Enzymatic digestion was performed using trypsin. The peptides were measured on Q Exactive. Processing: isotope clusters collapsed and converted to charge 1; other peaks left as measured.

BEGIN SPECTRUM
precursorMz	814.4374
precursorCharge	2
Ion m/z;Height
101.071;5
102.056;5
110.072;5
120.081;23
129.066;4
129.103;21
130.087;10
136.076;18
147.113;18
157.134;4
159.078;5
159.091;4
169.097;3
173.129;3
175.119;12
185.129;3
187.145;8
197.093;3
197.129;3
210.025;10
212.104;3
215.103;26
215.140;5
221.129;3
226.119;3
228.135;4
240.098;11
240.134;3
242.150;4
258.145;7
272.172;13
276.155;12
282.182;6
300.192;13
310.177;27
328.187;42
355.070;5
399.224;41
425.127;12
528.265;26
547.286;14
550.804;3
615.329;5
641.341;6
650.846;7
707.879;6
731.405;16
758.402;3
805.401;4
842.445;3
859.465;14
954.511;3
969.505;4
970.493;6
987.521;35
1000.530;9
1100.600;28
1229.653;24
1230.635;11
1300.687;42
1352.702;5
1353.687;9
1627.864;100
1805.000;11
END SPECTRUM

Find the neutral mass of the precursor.
1626.860 Da, which is the difference m/z − 1.00728 multiplied by 2.

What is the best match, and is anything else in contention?
(ac)-ATIAELQQAIRDEK
Probability correct: 0.99

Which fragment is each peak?
y1 +K = 147.113 | y2 +E = 276.155 | y4 +RD = 547.286 | y6 +AI = 731.405 | y7 +Q = 859.465 | y8 +Q = 987.521 | y9 +L = 1100.600 | y9 2+ = 550.804 | y10 +E = 1229.653 | y10 2+ = 615.329 | y11 +A = 1300.687 | y11 2+ = 650.846 | b2 +(ac)-AT = 215.103 | b3 +I = 328.187 | b4 +A = 399.224 | b5 +E = 528.265 | y1-H2O = 129.103 | y1-NH3 = 130.087 | y2-H2O = 258.145 | y7-NH3 = 842.445 | y8-H2O = 969.505 | y8-NH3 = 970.493 | b2-H2O = 197.093 | b3-H2O = 310.177 | a3 = 300.192 | prec = 1627.864 | internal IA-CO = 157.134 | internal IA = 185.129 | internal TI-CO = 187.145 | internal TI-H2O = 197.129 | internal TI = 215.140 | internal LQ = 242.150 | immonium Q = 101.071 | immonium E = 102.056

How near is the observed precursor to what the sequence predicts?
Error in ppm: +1.6 (calculated m/z 814.4361).